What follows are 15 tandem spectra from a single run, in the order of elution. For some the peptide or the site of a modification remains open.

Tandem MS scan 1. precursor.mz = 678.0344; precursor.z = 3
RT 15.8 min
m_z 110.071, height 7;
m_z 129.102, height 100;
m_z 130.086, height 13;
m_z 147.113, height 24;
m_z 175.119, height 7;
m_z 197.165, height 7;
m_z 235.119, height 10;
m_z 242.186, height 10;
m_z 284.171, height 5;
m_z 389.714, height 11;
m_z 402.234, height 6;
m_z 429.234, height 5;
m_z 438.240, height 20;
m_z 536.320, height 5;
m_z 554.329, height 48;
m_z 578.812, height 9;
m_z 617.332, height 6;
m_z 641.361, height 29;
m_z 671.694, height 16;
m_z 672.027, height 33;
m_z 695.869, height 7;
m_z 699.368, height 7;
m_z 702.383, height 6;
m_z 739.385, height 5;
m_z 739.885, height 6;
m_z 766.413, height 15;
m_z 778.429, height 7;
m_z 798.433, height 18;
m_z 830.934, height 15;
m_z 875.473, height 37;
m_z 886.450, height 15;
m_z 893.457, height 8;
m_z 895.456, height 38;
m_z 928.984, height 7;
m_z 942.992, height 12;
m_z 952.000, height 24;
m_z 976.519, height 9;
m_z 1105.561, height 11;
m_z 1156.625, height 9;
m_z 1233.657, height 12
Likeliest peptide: KLEEGAAVKETPHSPPGGVK as its M+1 isotope, 0.99
Molecular formula: C89H147N25O29 | Monoisotopic mass: 2030.0797 Da | Bond coverage: 15 of 19 | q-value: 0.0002 | Residues the ladder does not order: G5-A6, P15-G18
Fragment matches:
* 110.07 = imm(H)
* 129.10 = y1-H2O
* 130.09 = y1-NH3
* 147.11 = y1
* 235.12 = internal PH
* 242.19 = b2
* 389.71 = y8 2+
* 429.23 = y9-H2O 2+
* 438.24 = y9 2+
* 554.33 = y6
* 578.81 = b11 2+
* 617.33 = y12 2+
* 641.36 = y7
* 671.69 = precursor-H2O 3+
* 672.03 = precursor-NH3 3+
* 695.87 = b13 2+
* 699.37 = b7
* 702.38 = y14 2+
* 739.39 = b14 2+
* 739.89 = b14 2+ M+1
* 766.41 = y16 2+
* 798.43 = b8
* 830.93 = y17 2+
* 875.47 = y9
* 886.45 = y18-H2O 2+
* 893.46 = b18 2+
* 895.46 = y18 2+
* 942.99 = b19 2+
* 952.00 = y19 2+
* 976.52 = y10
* 1105.56 = y11
* 1156.63 = b11
* 1233.66 = y12

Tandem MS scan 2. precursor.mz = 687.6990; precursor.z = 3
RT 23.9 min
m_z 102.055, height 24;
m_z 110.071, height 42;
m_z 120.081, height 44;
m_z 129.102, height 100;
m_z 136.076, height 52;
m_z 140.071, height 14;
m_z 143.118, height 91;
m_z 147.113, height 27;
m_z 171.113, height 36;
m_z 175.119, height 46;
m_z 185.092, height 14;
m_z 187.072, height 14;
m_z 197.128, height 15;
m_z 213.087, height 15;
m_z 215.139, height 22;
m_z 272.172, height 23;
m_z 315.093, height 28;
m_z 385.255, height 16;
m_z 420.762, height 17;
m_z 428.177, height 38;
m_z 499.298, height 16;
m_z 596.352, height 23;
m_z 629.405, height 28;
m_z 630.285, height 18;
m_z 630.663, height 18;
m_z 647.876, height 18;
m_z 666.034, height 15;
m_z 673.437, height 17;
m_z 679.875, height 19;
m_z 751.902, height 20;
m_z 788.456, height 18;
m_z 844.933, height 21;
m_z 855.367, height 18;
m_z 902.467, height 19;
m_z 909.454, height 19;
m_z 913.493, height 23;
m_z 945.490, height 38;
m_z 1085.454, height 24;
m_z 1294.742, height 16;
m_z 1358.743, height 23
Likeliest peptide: GLSSDNKPM[Oxidation]VNLDKLKER as its M+1 isotope, 0.85
Molecular formula: C86H150N26O30S | Monoisotopic mass: 2059.0732 Da | Bond coverage: 5 of 17 | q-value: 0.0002 | Residues the ladder does not order: G1-L2, S3-K7, P8-L12, K14-E17
Fragment matches:
* 102.06 = imm(E)
* 143.12 = a2
* 171.11 = b2
* 175.12 = y1
* 630.66 = y16 3+
* 647.88 = y11-CH4SO 2+
* 666.03 = precursor-CH4SO 3+
* 673.44 = y5
* 679.88 = y11 2+
* 788.46 = y6
* 913.49 = y16-CH4SO 2+
* 945.49 = y16 2+
* 1294.74 = y11-CH4SO
* 1358.74 = y11

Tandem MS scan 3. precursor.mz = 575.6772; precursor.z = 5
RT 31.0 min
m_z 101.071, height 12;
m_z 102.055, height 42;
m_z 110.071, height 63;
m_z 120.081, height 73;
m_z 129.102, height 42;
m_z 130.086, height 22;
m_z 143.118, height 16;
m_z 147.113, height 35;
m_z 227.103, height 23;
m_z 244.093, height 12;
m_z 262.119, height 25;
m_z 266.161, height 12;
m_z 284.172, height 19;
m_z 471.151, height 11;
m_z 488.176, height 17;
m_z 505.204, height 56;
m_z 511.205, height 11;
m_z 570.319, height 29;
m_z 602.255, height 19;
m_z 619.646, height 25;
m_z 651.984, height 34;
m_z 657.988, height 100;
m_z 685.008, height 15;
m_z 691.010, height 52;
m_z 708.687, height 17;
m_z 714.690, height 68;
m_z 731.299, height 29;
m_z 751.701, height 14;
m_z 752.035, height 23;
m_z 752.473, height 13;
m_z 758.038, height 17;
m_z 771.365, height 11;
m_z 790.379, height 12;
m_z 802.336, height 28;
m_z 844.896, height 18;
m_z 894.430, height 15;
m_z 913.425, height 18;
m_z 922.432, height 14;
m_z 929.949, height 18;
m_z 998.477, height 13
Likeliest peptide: FNQDPEAVDEDRSTEPDRLQVFHK as its M+2 isotope, 0.90
Molecular formula: C123H186N36O44 | Monoisotopic mass: 2871.3424 Da | Bond coverage: 10 of 23 | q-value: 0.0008 | Residues the ladder does not order: F1-N2, Q3-D4, E10-E15, P16-F22
Fragment matches:
* 101.07 = imm(Q)
* 102.06 = imm(E)
* 110.07 = imm(H)
* 120.08 = imm(F)
* 129.10 = y1-H2O
* 130.09 = y1-NH3
* 147.11 = y1
* 227.10 = internal PE
* 244.09 = internal QD
* 262.12 = b2
* 266.16 = y2-H2O
* 284.17 = y2
* 488.18 = b4-NH3
* 505.20 = b4
* 570.32 = y9 2+
* 602.26 = b5
* 619.65 = y15 3+
* 657.99 = y16 3+
* 691.01 = y17 3+
* 714.69 = y18 3+
* 731.30 = b6
* 802.34 = b7

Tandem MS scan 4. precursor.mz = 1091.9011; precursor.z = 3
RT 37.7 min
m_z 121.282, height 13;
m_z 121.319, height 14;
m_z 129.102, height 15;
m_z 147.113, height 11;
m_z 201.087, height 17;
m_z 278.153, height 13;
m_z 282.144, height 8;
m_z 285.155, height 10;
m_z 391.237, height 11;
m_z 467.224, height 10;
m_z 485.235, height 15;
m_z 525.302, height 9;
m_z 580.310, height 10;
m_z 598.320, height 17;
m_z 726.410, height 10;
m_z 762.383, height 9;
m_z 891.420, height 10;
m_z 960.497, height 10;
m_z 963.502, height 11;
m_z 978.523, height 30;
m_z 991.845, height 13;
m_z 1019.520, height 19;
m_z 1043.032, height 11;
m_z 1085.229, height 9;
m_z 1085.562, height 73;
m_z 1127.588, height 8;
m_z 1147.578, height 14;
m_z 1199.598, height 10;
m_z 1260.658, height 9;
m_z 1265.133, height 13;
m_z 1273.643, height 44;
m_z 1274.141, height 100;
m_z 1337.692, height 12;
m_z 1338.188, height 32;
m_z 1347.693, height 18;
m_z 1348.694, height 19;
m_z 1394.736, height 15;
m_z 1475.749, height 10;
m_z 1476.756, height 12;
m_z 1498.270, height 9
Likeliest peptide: EAVGQLKPTGKEDTQTLQSLQKENQELMK as its M+2 isotope, 0.65; or EAVGQLKPTGKEDTQ[Deamidated]TLQSLQKENQELMK as its M+1 isotope, 0.25; or EAVGQLKPTGKEDTQTLQ[Deamidated]SLQKENQELMK as its M+1 isotope, 0.05
Fragment matches (top candidate):
* 129.10 = y1-H2O
* 147.11 = y1
* 201.09 = b2
* 278.15 = y2
* 282.14 = b3-H2O
* 285.16 = internal VGQ
* 391.24 = y3
* 467.22 = b5-H2O
* 485.24 = b5
* 580.31 = b6-H2O
* 598.32 = b6
* 726.41 = b7
* 762.38 = y6
* 891.42 = y7
* 1019.52 = y8
* 1085.23 = precursor-H2O 3+
* 1085.56 = precursor-NH3 3+
* 1147.58 = y9
* 1260.66 = y10
* 1265.13 = y22-NH3 2+
* 1273.64 = y22 2+
* 1274.14 = y22 2+ M+1
* 1337.69 = y23 2+
* 1338.19 = y23 2+ M+1
* 1347.69 = y11
* 1348.69 = y11 M+1
* 1475.75 = y12
* 1476.76 = y12 M+1

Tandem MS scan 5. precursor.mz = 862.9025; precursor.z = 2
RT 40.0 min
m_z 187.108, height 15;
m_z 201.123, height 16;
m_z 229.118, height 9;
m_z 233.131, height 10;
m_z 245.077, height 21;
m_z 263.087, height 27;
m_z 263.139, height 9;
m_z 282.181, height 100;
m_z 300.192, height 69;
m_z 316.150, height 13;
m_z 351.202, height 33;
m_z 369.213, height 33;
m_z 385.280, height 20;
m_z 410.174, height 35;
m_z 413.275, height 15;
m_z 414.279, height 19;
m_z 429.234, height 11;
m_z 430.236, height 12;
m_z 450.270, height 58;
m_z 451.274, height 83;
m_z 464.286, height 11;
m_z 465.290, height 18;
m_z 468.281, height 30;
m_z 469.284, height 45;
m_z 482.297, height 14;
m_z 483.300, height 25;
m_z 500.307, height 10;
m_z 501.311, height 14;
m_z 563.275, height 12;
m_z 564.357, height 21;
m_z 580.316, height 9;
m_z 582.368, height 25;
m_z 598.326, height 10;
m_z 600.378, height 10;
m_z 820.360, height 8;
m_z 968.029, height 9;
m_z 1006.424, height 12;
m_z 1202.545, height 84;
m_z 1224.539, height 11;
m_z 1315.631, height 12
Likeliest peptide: YVM[Oxidation]LPVADQ[Deamidated]DQC[Carbamidomethyl]IR, 0.40; or YVM[Oxidation]LPVADQDQ[Deamidated]C[Carbamidomethyl]IR, 0.35
Fragment matches (top candidate):
* 263.14 = b2
* 410.17 = b3
* 820.36 = y6
* 1006.42 = y8
* 1202.55 = y10
* 1315.63 = y11

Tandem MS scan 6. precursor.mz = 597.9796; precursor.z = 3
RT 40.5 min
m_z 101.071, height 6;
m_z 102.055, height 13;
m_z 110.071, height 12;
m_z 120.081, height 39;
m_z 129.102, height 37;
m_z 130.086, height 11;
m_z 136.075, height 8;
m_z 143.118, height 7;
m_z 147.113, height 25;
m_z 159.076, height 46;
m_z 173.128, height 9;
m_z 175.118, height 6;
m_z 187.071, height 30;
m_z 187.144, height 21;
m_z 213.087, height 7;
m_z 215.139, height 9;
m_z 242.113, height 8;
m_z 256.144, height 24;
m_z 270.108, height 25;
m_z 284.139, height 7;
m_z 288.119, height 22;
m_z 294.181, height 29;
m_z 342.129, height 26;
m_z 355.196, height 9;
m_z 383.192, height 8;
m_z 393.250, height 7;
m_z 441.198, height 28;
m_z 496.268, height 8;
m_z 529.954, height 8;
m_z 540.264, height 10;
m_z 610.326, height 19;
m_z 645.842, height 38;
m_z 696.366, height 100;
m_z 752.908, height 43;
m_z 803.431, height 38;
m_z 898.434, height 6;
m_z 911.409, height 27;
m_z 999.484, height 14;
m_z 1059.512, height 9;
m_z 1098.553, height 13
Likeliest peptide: DATLTALDRGQQ[Deamidated]QVFK, 0.35; or DATLTALDRGQQQ[Deamidated]VFK, 0.30; or DATLTALDRGQ[Deamidated]QQVFK, 0.30
Fragment matches (top candidate):
* 101.07 = imm(Q)
* 120.08 = imm(F)
* 129.10 = y1-H2O
* 130.09 = y1-NH3
* 147.11 = y1
* 159.08 = a2
* 187.07 = b2
* 187.14 = internal TL-CO
* 215.14 = internal TL
* 270.11 = b3-H2O
* 288.12 = b3
* 294.18 = y2
* 383.19 = b4-H2O
* 393.25 = y3
* 496.27 = y8 2+
* 610.33 = y10 2+
* 645.84 = y11 2+
* 696.37 = y12 2+
* 752.91 = y13 2+
* 803.43 = y14 2+

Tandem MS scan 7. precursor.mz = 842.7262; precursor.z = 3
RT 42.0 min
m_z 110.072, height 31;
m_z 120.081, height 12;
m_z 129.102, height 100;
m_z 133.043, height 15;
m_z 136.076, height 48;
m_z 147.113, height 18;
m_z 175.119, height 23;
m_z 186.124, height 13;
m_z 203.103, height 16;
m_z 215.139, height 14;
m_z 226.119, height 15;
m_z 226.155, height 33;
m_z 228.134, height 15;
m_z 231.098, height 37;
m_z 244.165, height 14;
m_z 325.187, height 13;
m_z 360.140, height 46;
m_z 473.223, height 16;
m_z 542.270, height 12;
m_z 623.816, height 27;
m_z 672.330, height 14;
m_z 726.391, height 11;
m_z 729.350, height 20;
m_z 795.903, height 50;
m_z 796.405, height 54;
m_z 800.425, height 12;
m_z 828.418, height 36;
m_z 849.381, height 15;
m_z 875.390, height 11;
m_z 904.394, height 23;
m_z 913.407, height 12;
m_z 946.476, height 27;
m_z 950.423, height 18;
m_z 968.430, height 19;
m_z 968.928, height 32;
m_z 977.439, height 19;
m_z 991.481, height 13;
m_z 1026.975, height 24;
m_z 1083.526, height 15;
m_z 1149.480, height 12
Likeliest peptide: TEEIVQQN[Deamidated]GASDFSWAKEAEER as its M+1 isotope, 0.70
Fragment matches:
* 120.08 = imm(F)
* 175.12 = y1
* 203.10 = a2
* 231.10 = b2
* 360.14 = b3
* 473.22 = b4
* 800.43 = a7
* 828.42 = b7
* 849.38 = y15 2+
* 904.39 = y16-H2O 2+
* 913.41 = y16 2+
* 968.43 = y17-H2O 2+
* 968.93 = y17-NH3 2+
* 977.44 = y17 2+
* 1026.98 = y18 2+
* 1083.53 = y19 2+

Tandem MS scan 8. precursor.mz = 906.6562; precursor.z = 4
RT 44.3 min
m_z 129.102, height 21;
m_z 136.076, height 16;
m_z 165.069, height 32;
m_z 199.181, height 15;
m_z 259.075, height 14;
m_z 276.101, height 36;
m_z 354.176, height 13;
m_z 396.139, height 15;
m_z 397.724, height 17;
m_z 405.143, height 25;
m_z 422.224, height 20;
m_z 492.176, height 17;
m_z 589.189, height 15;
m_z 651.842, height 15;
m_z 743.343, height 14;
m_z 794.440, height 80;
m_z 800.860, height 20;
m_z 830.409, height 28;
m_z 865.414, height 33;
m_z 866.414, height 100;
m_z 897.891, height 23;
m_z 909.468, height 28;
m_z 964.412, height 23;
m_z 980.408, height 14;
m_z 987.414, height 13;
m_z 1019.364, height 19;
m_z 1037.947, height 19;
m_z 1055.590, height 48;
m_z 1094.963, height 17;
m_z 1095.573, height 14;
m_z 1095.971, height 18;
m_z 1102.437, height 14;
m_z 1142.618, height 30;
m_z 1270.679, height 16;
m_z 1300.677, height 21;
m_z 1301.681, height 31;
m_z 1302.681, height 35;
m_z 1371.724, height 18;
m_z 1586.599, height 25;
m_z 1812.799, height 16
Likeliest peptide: M[Oxidation]QESPKLPQQSYNFDPDTC[Carbamidomethyl]DESVDPFKTSSK as its M+2 isotope, 0.85
Molecular formula: C154H233N39O58S2 | Monoisotopic mass: 3620.5923 Da | Bond coverage: 13 of 30 | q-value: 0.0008 | Residues the ladder does not order: M1-Q2, P5-L7, P8-Y12, P16-D17, T18-E21, S22-V23, P25-K27, T28-K31
Fragment matches:
* 129.10 = y1-H2O
* 136.08 = imm(Y)
* 259.08 = b2-NH3
* 276.10 = b2
* 354.18 = internal PQQ
* 397.72 = y7 2+
* 405.14 = b3
* 422.22 = y4
* 492.18 = b4
* 589.19 = internal PDTC[Carbamidomethyl]D
* 794.44 = y7
* 800.86 = y14 2+
* 830.41 = b7
* 897.89 = y16-H2O 2+
* 909.47 = y8
* 964.41 = y17 2+
* 1037.95 = y18 2+
* 1094.96 = y19 2+
* 1095.57 = y10
* 1812.80 = y16

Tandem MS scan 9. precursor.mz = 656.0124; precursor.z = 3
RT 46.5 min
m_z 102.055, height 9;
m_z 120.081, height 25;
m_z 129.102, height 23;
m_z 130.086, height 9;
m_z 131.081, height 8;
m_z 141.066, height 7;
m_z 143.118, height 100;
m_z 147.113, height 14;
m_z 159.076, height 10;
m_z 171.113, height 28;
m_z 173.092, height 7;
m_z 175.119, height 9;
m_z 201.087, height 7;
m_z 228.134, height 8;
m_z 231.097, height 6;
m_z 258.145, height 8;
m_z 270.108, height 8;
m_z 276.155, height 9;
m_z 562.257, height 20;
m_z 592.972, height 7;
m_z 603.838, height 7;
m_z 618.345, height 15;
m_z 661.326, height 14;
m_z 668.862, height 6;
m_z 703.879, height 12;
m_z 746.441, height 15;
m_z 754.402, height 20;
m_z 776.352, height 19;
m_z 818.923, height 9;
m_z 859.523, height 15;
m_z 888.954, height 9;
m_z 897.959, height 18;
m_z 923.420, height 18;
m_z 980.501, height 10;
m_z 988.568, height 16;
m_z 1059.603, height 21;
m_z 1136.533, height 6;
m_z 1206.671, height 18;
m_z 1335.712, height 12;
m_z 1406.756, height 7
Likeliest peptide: GLGTETAEFAELKTQIEK as its M+1 isotope, 0.99
Molecular formula: C86H141N21O31 | Monoisotopic mass: 1964.0102 Da | Bond coverage: 14 of 17 | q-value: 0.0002 | Residues the ladder does not order: G1-L2, T14-I16
Fragment matches:
* 102.06 = imm(E)
* 120.08 = imm(F)
* 129.10 = y1-H2O
* 130.09 = y1-NH3
* 131.08 = internal GT-CO
* 141.07 = internal GT-H2O
* 143.12 = a2
* 147.11 = y1
* 159.08 = internal GT
* 171.11 = b2
* 173.09 = internal TA
* 201.09 = internal AE
* 228.13 = b3
* 231.10 = internal TE
* 258.15 = y2-H2O
* 276.16 = y2
* 603.84 = y10 2+
* 618.35 = y5
* 703.88 = y12 2+
* 746.44 = y6
* 754.40 = y13 2+
* 818.92 = y14 2+
* 859.52 = y7
* 888.95 = y16-H2O 2+
* 897.96 = y16 2+
* 988.57 = y8
* 1059.60 = y9
* 1206.67 = y10
* 1335.71 = y11
* 1406.76 = y12

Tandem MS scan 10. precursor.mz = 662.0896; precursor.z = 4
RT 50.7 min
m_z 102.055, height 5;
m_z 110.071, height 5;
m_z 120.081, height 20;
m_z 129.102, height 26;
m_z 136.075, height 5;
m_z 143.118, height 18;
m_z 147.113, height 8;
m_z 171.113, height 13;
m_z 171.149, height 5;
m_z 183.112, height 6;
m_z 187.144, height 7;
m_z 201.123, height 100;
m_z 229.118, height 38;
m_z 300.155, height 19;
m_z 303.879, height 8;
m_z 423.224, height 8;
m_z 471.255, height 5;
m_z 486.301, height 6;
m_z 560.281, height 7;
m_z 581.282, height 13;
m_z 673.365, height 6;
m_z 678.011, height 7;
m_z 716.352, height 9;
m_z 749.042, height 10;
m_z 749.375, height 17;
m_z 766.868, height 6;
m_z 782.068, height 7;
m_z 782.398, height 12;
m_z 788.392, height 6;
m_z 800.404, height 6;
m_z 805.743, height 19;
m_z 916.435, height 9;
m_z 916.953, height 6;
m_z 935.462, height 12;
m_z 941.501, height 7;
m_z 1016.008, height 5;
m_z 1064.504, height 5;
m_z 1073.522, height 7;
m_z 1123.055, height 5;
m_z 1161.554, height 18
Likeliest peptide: DLAVVDAKDAIKENPEFDLHFEK as its M+2 isotope, 0.99
Molecular formula: C119H183N29O39 | Monoisotopic mass: 2642.3228 Da | Bond coverage: 14 of 22 | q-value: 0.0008 | Residues the ladder does not order: D1-L2, A7-I11, K12-N14, F21-E22
Fragment matches:
* 102.06 = imm(E)
* 110.07 = imm(H)
* 120.08 = imm(F)
* 129.10 = y1-H2O
* 143.12 = internal AV-CO
* 147.11 = y1
* 171.11 = internal AV
* 201.12 = a2
* 229.12 = b2
* 300.16 = b3
* 423.22 = y3
* 560.28 = y4
* 581.28 = y9 2+
* 673.37 = y5
* 749.04 = y19 3+
* 749.38 = y19 3+ M+1
* 766.87 = y12 2+
* 782.07 = y20 3+
* 782.40 = y20 3+ M+1
* 788.39 = y6
* 805.74 = y21 3+
* 935.46 = y7
* 1016.01 = y17 2+
* 1064.50 = y8
* 1073.52 = y18 2+
* 1123.06 = y19 2+
* 1161.55 = y9

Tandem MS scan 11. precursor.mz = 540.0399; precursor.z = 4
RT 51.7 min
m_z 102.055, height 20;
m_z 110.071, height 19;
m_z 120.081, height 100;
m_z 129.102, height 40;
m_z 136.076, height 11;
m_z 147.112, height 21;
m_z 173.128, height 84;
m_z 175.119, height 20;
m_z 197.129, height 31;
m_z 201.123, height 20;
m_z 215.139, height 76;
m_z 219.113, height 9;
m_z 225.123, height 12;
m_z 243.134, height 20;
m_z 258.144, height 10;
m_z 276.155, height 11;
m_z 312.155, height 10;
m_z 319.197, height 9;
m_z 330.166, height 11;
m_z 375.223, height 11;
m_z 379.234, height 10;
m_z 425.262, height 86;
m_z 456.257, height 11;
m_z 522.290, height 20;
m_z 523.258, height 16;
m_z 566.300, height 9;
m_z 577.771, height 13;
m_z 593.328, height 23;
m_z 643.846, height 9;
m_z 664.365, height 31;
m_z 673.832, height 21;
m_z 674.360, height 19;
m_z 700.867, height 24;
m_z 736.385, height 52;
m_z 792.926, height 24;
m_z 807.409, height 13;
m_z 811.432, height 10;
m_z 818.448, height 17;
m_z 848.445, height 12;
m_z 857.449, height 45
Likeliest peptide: ELSIELANIRDEVAFHTAK as its M+1 isotope, 0.99
Molecular formula: C95H154N26O31 | Monoisotopic mass: 2155.1273 Da | Bond coverage: 11 of 18 | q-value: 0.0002 | Residues the ladder does not order: E1-L2, I9-V13, A14-F15, T17-A18
Fragment matches:
* 102.06 = a1
* 110.07 = imm(H)
* 120.08 = imm(F)
* 129.10 = y1-H2O
* 147.11 = y1
* 201.12 = y2-NH3
* 215.14 = a2
* 219.11 = internal AF
* 225.12 = b2-H2O
* 243.13 = b2
* 312.16 = b3-H2O
* 319.20 = y3
* 330.17 = b3
* 456.26 = y4
* 643.85 = y11 2+
* 674.36 = y6
* 700.87 = y12 2+
* 736.39 = y13 2+
* 792.93 = y14 2+
* 848.45 = y15-H2O 2+
* 857.45 = y15 2+

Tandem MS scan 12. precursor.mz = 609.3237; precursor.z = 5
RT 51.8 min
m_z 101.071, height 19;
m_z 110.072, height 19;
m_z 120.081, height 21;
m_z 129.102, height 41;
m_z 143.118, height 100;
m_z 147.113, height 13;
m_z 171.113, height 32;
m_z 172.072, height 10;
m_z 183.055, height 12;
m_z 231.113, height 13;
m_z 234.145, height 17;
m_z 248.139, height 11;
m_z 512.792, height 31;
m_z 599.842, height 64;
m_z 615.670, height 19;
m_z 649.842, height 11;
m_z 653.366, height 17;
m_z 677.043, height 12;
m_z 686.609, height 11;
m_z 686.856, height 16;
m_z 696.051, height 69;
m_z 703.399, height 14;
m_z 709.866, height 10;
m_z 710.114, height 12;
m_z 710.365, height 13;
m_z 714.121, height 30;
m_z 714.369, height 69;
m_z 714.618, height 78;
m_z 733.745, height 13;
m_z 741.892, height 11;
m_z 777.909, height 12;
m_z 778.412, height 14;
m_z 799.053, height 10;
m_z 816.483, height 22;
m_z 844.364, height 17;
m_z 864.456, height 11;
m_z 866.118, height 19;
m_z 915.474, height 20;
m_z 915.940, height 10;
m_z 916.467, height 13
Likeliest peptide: AVQFTEEKLGQAEKTELDAHLENLLSK as its M+1 isotope, 0.90
Molecular formula: C133H217N35O46 | Monoisotopic mass: 3040.5717 Da | Bond coverage: 8 of 26 | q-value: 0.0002 | Residues the ladder does not order: A1-V2, Q3-F4, T5-K14, T15-D18, A19-H20, E22-L25
Fragment matches:
* 101.07 = imm(Q)
* 110.07 = imm(H)
* 120.08 = imm(F)
* 129.10 = y1-H2O
* 143.12 = a2
* 147.11 = y1
* 171.11 = b2
* 234.15 = y2
* 512.79 = y9 2+
* 703.40 = y6
* 741.89 = y13 2+
* 816.48 = y7
* 866.12 = y23 3+

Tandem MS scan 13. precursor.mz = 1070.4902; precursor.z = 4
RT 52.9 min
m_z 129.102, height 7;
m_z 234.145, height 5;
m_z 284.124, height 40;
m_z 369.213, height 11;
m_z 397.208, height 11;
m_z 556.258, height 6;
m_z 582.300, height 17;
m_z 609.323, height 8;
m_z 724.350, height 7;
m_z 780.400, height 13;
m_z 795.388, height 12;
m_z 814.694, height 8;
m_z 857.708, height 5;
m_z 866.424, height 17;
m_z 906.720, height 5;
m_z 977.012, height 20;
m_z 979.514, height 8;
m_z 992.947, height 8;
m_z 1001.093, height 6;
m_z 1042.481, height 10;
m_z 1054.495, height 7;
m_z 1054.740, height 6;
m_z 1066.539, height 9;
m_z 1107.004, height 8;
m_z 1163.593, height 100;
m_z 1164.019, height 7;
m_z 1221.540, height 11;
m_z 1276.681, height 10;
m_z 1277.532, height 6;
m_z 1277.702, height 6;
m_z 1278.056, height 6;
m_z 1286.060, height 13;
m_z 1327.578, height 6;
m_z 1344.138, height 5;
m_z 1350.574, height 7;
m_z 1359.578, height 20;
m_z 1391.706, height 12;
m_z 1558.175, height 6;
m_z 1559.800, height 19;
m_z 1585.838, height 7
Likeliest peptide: EC[Carbamidomethyl]C[Carbamidomethyl]EKPLLEKSHC[Carbamidomethyl]IAEVENDEM[Oxidation]PADLPSLAADFVESK as its M+2 isotope, 0.90
Molecular formula: C180H286N46O66S4 | Monoisotopic mass: 4275.9320 Da | Bond coverage: 17 of 36 | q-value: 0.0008 | Residues the ladder does not order: E1-E16, P23-A24, F33-E35, S36-K37
Fragment matches:
* 129.10 = y1-H2O
* 234.15 = y2
* 284.12 = internal PAD
* 369.21 = internal PSLA
* 397.21 = internal PADL
* 582.30 = y11 2+
* 609.32 = y5
* 724.35 = y6
* 780.40 = y15 2+
* 795.39 = y7
* 814.69 = b20 3+
* 857.71 = b21 3+
* 866.42 = y8
* 906.72 = b22 3+
* 979.51 = y9
* 992.95 = b16 2+
* 1001.09 = b25 3+
* 1042.48 = b17 2+
* 1066.54 = y10
* 1107.00 = b18 2+
* 1163.59 = y11
* 1164.02 = b19 2+
* 1221.54 = b20 2+
* 1276.68 = y12
* 1286.06 = b21 2+
* 1350.57 = b22-H2O 2+
* 1359.58 = b22 2+
* 1391.71 = y13
* 1559.80 = y15

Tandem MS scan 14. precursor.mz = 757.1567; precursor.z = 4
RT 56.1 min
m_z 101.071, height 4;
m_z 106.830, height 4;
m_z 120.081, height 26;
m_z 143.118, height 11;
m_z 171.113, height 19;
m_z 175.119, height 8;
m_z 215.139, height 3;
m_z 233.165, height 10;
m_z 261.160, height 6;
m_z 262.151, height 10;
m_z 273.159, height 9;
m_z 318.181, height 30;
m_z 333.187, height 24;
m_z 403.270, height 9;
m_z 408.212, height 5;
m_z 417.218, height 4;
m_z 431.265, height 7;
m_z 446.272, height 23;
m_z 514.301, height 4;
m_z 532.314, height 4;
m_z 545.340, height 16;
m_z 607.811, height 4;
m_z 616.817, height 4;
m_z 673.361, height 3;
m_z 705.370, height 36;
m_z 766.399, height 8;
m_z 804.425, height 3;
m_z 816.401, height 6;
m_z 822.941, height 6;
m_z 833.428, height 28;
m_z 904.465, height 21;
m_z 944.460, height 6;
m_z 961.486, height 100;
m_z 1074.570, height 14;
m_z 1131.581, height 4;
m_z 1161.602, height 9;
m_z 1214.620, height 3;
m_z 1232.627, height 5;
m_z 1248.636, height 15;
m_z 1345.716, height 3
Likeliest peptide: VAFITGGGTGLGKGMTTLLSSLGAQC[Carbamidomethyl]VIASR as its M+2 isotope, 0.99
Molecular formula: C130H223N37O41S2 | Monoisotopic mass: 3022.5944 Da | Bond coverage: 17 of 30 | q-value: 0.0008 | Residues the ladder does not order: V1-A2, G6-T9, G10-L19
Fragment matches:
* 101.07 = imm(Q)
* 120.08 = imm(F)
* 143.12 = a2
* 171.11 = b2
* 175.12 = y1
* 215.14 = internal IT
* 233.17 = internal FI-CO
* 261.16 = internal FI
* 262.15 = y2
* 318.18 = b3
* 333.19 = y3
* 403.27 = a4
* 408.21 = y7-H2O 2+
* 417.22 = y7 2+
* 431.27 = b4
* 446.27 = y4
* 514.30 = b5-H2O
* 532.31 = b5
* 545.34 = y5
* 705.37 = y6
* 766.40 = b17-H2O 2+
* 804.43 = b9
* 816.40 = y7-NH3
* 822.94 = b18-H2O 2+
* 833.43 = y7
* 904.47 = y8
* 944.46 = y9-NH3
* 961.49 = y9
* 1074.57 = y10
* 1161.60 = y11
* 1248.64 = y12

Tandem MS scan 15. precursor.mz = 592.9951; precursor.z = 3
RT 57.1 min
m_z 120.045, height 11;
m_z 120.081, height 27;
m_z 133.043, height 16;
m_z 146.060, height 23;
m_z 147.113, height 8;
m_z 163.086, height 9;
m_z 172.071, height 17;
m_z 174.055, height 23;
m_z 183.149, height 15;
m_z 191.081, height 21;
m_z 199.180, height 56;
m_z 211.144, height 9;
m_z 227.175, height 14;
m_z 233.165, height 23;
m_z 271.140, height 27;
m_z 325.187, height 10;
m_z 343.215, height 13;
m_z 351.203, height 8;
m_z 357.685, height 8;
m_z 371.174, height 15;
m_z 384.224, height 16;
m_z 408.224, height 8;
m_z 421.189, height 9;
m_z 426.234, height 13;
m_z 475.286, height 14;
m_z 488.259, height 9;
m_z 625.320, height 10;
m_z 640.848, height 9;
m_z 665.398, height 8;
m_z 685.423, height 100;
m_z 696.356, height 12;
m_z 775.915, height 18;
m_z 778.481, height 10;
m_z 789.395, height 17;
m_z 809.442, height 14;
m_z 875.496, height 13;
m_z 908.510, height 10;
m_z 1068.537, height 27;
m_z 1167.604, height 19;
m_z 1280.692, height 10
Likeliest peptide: FIC[Carbamidomethyl]PLTGLW[Trp->Kynurenin]PINTLK, 0.40
Fragment matches:
* 120.08 = imm(F)
* 133.04 = imm(C(cam))
* 147.11 = y1
* 233.17 = a2
* 325.19 = internal PIN
* 343.22 = y6 2+
* 371.17 = internal IC[Carbamidomethyl]P
* 421.19 = b3
* 426.23 = internal PINT
* 475.29 = y4
* 685.42 = y6
* 789.40 = b7
* 875.50 = y7

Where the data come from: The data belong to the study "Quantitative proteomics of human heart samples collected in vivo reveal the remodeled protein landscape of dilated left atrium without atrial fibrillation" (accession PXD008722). Taxonomy: Homo sapiens. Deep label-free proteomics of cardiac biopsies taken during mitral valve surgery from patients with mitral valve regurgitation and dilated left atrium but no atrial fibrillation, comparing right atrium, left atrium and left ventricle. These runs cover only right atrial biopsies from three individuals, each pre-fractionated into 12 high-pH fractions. Recorded for this sample: material: right atrium biopsy; clinical group: mitral valve regurgitation; fraction: 8. Proteins were subjected to digestion with trypsin. Mass spectrometer Q Exactive, fragmentation HCD.